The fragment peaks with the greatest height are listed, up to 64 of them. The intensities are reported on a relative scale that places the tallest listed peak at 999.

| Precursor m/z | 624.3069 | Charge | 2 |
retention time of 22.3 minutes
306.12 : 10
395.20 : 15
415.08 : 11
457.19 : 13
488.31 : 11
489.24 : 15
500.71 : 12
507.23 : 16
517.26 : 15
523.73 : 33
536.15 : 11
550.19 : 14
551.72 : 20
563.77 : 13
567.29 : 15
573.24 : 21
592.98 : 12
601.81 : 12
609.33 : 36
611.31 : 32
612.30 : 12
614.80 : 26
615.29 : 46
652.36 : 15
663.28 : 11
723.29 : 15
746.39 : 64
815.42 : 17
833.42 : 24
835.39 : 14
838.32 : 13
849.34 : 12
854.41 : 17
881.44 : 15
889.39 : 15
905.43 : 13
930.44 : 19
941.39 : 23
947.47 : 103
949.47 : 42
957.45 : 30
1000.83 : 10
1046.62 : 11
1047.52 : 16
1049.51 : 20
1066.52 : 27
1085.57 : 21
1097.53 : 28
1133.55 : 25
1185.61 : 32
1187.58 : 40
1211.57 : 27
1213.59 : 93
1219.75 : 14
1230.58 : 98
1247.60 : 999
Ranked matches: {"NSVNSHTIGRY": "99%"}
Elemental formula: C52H82N18O18
Theoretical neutral mass: 1246.6054 Da
Bond coverage: 7 of 10
From protein: Protein-glutamine gamma-glutamyltransferase E (TGM3, Q08188)
Taxon: Homo sapiens
Peptide ends: one end was not made by the enzyme
Order not shown by the fragments: S2-V3, T7-I8, G9-R10
Fragment assignments: 395.20 is y3, 609.33 is y5, 746.39 is y6, 833.42 is y7, 947.47 is y8, 1133.55 is y10, 567.29 is y10 2+, 1066.52 is b10, 815.42 is y7-H2O, 930.44 is y8-NH3, 723.29 is b7-NH3, 835.39 is b8-H2O, 1049.51 is b10-NH3, 615.29 is p-H2O 2+, 1247.60 is p

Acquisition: The sample comes from Homo sapiens. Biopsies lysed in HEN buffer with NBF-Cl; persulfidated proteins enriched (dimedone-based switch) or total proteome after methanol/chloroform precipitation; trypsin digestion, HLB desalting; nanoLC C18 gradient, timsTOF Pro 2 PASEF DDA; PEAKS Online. Conditions of this sample: material: esophageal biopsy. The peptides come from proteins digested with trypsin. Acquisition instrument: timsTOF Pro 2.